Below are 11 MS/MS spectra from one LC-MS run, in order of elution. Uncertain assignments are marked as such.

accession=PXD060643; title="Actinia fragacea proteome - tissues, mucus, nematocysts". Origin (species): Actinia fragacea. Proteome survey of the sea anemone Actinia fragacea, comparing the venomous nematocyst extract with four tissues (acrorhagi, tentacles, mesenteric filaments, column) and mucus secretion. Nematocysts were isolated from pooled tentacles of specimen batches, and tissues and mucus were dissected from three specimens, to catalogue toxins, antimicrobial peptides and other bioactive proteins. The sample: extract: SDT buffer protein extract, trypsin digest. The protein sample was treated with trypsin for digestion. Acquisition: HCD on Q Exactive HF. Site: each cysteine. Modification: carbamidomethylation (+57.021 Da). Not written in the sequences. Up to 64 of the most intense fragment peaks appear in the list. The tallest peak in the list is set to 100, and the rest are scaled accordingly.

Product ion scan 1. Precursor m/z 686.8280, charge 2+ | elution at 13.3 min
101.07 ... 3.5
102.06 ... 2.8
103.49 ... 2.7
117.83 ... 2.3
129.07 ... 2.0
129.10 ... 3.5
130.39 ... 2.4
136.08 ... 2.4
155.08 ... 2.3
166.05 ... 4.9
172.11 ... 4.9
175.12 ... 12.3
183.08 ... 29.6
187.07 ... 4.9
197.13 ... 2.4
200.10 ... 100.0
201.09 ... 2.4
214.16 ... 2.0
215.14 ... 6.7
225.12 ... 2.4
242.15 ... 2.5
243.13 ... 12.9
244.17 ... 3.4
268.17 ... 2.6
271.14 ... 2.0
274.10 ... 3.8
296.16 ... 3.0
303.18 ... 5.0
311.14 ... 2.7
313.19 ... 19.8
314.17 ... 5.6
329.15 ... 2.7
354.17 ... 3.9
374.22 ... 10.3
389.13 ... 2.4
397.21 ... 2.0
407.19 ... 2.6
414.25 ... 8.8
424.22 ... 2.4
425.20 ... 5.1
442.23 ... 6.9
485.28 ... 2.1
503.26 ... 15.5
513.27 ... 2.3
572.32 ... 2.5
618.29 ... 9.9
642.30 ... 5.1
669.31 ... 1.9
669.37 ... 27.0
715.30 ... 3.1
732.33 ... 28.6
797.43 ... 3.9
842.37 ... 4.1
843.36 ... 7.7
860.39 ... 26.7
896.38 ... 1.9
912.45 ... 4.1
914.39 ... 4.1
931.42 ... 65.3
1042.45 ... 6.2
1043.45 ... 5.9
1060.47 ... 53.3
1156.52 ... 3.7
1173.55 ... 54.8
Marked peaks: no assignments
Match: no reliable match

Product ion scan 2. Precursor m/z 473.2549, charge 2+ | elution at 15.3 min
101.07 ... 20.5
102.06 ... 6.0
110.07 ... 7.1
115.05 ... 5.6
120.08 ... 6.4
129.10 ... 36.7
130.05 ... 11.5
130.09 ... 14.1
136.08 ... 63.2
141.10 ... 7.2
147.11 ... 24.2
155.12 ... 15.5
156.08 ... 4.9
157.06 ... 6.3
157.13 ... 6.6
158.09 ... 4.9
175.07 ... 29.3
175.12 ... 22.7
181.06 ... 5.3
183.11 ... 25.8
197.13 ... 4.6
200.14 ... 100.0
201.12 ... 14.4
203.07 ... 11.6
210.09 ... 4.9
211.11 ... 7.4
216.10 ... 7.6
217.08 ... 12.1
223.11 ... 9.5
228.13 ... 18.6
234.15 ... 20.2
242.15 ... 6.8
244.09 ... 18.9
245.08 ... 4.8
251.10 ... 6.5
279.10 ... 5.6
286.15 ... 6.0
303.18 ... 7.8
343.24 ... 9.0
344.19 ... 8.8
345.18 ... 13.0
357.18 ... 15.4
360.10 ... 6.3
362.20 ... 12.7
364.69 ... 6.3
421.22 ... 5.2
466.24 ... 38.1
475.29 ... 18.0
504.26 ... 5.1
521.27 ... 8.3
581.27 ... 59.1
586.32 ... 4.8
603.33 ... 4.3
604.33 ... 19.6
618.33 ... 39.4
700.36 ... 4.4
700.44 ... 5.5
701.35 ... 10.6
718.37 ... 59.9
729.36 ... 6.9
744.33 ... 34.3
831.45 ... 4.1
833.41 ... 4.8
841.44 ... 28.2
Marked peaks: 101.07 is Q immonium, 102.06 is E immonium, 129.10 is y1-H2O+, 130.09 is y1-NH3+, 147.11 is y1+, 200.14 is a2+, 211.11 is b2-NH3+, 228.13 is b2+, 234.15 is y2+, 344.19 is y3-H2O+, 345.18 is y3-NH3+, 357.18 is int. LNE, 362.20 is y3+, 475.29 is y4+, 586.32 is y5-H2O+, 604.33 is y5+, 700.36 is y6-H2O+, 701.35 is y6-NH3+, 718.37 is y6+, 831.45 is y7+
Match: NLNELQSK
Confidence: 0.99

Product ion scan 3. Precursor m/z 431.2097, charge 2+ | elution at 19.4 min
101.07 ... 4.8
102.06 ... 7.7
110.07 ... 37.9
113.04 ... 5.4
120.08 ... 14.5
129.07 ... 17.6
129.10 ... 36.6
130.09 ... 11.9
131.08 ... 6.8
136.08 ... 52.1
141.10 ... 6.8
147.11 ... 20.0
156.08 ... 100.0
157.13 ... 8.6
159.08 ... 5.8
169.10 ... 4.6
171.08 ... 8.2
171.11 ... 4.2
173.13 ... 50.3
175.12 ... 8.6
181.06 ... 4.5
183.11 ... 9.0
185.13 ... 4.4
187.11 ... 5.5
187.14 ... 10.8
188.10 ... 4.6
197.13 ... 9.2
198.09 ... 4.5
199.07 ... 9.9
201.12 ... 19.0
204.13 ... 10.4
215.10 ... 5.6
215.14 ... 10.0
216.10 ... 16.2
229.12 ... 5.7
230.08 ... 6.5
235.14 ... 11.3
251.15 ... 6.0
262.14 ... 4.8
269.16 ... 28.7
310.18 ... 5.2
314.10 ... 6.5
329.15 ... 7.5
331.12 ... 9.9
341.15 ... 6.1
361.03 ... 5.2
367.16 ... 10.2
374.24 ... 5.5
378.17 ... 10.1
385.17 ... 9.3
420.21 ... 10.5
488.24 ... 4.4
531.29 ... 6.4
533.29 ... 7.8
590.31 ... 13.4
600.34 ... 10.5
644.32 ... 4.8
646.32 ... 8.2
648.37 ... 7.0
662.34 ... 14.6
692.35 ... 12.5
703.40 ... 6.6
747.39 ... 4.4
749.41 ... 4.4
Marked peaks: 129.10 is y1-H2O+, 130.09 is y1-NH3+, 131.08 is a2+, 147.11 is y1+, 159.08 is b2+, 187.11 is y2-NH3+, 188.10 is a3+, 198.09 is b3-H2O+, 204.13 is y2+, 216.10 is b3+, 331.12 is b4+, 646.32 is y6+
Match: TGGDVPMGK
Confidence: 0.70

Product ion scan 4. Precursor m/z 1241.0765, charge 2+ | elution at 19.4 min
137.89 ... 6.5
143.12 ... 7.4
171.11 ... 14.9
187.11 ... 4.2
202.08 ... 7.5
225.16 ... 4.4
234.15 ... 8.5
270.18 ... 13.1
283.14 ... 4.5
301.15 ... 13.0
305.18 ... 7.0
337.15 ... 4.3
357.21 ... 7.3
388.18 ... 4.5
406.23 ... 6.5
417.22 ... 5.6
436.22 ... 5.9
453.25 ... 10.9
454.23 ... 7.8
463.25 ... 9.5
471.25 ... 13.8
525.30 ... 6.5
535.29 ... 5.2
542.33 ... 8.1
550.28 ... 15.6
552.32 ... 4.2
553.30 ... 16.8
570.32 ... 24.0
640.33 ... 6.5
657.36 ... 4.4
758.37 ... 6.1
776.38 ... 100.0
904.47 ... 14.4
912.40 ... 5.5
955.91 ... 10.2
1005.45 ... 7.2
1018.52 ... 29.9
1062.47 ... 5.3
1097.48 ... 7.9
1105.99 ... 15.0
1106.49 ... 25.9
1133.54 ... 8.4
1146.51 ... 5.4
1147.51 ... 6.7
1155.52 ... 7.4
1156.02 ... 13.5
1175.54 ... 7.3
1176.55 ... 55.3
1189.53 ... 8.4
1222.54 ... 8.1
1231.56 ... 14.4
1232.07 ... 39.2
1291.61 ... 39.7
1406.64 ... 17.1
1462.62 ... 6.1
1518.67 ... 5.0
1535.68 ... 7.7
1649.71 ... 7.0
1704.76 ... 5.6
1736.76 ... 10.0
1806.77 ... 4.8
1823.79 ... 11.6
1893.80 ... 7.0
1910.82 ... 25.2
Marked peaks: no assignments
Match: unassigned

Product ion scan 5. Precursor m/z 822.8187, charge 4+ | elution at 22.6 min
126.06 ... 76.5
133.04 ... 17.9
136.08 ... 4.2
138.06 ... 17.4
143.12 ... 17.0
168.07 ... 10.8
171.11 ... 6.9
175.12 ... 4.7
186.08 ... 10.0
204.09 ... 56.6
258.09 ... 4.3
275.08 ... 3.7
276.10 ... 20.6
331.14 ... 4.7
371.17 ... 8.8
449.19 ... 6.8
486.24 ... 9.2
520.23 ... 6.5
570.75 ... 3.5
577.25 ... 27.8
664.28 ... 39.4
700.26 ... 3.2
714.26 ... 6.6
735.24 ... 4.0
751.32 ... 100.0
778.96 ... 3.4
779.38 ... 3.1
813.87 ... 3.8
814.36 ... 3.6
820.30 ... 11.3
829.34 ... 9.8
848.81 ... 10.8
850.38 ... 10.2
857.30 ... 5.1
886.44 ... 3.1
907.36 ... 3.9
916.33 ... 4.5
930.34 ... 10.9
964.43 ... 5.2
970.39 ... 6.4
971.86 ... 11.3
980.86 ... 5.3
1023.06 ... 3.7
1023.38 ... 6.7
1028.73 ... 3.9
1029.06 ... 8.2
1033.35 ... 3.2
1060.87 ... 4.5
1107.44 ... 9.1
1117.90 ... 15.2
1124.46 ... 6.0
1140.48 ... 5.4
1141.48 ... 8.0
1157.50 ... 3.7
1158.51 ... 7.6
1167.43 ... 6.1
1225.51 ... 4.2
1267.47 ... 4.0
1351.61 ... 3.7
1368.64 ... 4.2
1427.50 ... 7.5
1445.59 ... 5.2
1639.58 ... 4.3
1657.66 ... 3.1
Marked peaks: no assignments
Match: unidentified

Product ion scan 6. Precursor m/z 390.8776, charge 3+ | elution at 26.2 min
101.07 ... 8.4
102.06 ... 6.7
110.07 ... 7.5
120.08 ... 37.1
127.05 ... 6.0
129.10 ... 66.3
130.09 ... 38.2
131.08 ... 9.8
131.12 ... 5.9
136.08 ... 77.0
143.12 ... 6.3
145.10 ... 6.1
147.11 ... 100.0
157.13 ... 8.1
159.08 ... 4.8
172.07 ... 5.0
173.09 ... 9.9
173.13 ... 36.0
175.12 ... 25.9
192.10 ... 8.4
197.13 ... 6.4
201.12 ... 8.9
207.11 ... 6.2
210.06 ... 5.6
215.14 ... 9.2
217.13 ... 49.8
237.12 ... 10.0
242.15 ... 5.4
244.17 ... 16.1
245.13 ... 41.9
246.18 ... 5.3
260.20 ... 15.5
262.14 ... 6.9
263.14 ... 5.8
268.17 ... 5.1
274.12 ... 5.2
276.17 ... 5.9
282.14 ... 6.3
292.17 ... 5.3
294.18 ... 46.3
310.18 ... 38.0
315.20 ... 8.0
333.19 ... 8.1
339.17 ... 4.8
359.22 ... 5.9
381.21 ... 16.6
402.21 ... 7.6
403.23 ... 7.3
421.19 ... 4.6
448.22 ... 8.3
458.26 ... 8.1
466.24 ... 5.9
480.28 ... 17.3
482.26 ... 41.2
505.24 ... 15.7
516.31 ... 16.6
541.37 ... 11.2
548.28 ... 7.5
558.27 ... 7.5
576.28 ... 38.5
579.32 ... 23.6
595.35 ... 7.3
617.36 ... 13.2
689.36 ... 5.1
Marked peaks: no assignments
Match: none found

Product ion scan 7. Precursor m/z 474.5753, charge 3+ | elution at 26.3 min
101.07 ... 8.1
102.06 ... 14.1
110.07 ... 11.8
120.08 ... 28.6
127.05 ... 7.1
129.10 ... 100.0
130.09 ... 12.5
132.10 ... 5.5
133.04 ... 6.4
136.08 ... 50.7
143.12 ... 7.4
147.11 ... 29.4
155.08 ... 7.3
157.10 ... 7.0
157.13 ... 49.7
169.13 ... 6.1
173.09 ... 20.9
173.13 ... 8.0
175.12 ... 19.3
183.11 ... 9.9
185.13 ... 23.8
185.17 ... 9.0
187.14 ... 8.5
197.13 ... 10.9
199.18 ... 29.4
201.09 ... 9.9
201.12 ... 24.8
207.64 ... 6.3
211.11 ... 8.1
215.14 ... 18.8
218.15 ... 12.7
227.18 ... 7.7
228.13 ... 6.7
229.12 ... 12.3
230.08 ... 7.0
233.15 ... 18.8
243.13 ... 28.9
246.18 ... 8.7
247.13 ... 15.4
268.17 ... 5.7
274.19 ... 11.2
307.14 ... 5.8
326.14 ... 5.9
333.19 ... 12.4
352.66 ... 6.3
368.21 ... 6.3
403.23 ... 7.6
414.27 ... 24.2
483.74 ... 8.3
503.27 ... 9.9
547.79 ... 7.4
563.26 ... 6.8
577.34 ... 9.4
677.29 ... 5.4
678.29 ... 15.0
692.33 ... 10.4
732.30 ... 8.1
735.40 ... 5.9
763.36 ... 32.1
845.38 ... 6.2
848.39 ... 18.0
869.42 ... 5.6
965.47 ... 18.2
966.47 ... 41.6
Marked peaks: 129.10 is y1-H2O+, 130.09 is y1-NH3+, 133.04 is C(cam) immonium, 136.08 is Y immonium, 147.11 is y1+, 201.12 is y2-NH3+, 207.64 is y4++, 218.15 is y2+, 230.08 is b3+, 414.27 is y4+, 577.34 is y5+, 732.30 is b7+, 845.38 is b8+
Match: GDGCKDVLYPVAK
Confidence: 0.90

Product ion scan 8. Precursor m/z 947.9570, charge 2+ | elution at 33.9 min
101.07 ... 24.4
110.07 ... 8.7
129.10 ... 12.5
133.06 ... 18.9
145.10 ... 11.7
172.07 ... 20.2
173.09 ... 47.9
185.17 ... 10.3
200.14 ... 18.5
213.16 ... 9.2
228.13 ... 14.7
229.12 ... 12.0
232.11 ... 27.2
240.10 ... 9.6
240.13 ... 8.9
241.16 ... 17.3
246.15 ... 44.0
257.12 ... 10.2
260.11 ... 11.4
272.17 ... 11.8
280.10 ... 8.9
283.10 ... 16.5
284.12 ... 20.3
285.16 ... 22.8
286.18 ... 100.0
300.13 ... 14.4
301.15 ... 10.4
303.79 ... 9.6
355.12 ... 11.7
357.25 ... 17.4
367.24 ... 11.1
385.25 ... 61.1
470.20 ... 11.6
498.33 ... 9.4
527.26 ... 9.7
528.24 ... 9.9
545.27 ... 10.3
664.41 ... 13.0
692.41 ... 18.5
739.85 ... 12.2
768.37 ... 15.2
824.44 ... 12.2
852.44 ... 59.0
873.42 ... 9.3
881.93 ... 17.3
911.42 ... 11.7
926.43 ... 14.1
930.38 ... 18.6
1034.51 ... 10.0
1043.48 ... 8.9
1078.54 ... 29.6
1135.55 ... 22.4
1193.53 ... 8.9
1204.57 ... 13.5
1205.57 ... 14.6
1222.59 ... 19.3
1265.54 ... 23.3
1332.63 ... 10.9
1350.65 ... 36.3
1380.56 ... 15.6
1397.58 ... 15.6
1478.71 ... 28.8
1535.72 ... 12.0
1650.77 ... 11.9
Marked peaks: no assignments
Match: none found

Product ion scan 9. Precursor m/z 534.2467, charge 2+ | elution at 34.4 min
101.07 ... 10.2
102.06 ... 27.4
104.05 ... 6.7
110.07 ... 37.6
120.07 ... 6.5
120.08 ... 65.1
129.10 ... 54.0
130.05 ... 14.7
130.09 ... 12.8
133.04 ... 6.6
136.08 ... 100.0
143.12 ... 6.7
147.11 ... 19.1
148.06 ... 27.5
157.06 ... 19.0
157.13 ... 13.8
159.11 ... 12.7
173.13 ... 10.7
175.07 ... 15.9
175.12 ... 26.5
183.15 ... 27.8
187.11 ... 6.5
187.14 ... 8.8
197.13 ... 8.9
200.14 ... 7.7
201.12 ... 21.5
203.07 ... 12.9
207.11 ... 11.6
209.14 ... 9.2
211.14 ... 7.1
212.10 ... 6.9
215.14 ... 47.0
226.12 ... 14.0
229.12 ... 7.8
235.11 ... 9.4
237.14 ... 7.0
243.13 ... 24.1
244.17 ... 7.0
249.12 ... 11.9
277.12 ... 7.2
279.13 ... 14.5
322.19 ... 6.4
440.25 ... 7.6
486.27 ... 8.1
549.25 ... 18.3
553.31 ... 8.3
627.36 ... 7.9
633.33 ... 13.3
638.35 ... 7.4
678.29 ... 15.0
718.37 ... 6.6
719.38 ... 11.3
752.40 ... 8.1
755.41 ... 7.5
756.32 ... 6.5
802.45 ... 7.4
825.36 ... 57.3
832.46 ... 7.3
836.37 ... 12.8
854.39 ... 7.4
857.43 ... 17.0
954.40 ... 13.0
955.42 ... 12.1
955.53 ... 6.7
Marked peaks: 102.06 is E immonium, 104.05 is M immonium, 120.08 is F immonium, 175.12 is y1+, 215.14 is a2+, 243.13 is b2+, 549.25 is y4+, 678.29 is y5+, 825.36 is y6+, 954.40 is y7+
Match: LEFENMER
Confidence: 0.90

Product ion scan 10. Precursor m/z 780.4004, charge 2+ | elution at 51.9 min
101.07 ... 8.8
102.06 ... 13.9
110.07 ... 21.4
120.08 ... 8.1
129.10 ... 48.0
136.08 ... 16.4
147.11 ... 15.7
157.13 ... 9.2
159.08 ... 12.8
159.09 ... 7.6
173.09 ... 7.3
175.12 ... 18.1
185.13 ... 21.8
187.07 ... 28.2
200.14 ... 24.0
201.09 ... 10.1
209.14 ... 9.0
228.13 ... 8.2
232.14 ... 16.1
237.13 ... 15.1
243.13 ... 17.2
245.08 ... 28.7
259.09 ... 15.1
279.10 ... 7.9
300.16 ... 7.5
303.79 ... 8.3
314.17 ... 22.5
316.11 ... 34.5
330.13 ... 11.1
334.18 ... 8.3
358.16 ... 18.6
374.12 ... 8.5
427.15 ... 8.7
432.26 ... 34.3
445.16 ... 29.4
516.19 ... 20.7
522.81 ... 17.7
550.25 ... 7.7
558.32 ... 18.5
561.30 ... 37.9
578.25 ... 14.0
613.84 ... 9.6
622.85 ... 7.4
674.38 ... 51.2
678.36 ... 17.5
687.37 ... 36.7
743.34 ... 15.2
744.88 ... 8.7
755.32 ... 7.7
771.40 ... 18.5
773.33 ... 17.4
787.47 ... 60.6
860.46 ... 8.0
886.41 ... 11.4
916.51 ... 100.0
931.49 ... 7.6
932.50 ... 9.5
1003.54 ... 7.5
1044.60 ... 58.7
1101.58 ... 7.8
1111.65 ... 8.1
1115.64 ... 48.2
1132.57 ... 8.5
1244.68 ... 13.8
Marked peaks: no assignments
Match: none found

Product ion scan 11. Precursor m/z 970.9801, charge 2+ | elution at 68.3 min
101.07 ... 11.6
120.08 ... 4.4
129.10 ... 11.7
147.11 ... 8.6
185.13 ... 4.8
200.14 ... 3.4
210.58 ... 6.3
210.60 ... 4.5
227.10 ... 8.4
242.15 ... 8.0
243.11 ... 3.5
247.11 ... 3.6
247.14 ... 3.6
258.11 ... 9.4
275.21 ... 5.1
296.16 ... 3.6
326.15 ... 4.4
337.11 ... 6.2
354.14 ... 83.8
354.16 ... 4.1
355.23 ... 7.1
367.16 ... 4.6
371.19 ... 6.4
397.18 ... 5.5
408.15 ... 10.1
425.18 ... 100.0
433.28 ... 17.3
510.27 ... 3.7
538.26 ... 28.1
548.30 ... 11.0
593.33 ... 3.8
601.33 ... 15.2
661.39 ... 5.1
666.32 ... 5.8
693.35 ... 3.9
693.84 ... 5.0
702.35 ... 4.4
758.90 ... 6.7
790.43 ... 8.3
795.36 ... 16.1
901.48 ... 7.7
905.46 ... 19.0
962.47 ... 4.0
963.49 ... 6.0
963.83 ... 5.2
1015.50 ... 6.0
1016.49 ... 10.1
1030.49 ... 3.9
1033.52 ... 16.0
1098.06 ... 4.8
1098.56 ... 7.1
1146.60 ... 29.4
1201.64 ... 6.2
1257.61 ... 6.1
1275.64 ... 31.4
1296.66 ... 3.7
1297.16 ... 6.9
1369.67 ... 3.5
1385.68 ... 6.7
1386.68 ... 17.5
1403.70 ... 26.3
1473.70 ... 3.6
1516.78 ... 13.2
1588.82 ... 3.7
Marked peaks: no assignments
Match: unknown